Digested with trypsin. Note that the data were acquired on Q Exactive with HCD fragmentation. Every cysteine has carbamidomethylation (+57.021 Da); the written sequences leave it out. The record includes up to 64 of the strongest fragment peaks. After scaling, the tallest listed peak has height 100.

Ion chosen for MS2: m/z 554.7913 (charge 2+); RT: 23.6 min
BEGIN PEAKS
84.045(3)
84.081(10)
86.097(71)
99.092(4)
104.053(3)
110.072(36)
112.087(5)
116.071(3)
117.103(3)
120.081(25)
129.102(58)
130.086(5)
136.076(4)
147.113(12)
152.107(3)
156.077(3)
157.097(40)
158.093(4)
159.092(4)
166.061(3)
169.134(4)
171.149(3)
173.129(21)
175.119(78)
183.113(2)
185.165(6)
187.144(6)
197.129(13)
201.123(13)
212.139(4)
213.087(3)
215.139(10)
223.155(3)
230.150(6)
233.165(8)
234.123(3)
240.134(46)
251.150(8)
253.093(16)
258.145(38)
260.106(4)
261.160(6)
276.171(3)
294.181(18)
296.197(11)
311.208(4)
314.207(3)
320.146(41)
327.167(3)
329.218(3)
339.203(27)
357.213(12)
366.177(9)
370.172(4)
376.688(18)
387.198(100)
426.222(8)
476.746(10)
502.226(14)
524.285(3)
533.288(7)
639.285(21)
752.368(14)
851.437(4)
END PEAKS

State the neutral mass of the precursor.
It comes to 1107.568 Da, via (m/z − 1.00728) × 2.

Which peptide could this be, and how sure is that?
#1 (+43.01)-LTVLHDPDR 90%

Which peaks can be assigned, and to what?
y1 (175.119); y3 (387.198); y4 (502.226); y5 (639.285); y5^2+ (320.146); y6 (752.368); y6^2+ (376.688); y7 (851.437); y7^2+ (426.222); y8^2+ (476.746); b1 (157.097); b2 (258.145); b3 (357.213); y1-NH3 (158.093); y3-NH3 (370.172); b2-H2O (240.134); b3-H2O (339.203); a1 (129.102); a2 (230.150); a3 (329.218); int TV-CO (173.129); int TV-H2O (183.113); int TV (201.123); int DP (213.087); int LH-CO (223.155); int LH (251.150); int HD (253.093); int TVL-H2O (296.197); int TVL (314.207); int LHD (366.177); imm(L/I) (86.097); imm(H) (110.072); imm(R-NH3) (112.087)

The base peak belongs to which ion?
m/z 387.198 is due to y3, that is, the last 3 residues (PDR), charge 1+.

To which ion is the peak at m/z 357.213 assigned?
m/z 357.213 represents b3, namely the first 3 residues (LTV), charge 1+.

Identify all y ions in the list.
y1, y3, y4, y5, y6, y7 and y8.

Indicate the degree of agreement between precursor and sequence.
The m/z calculates to 554.7909, so the error is +0.7 ppm.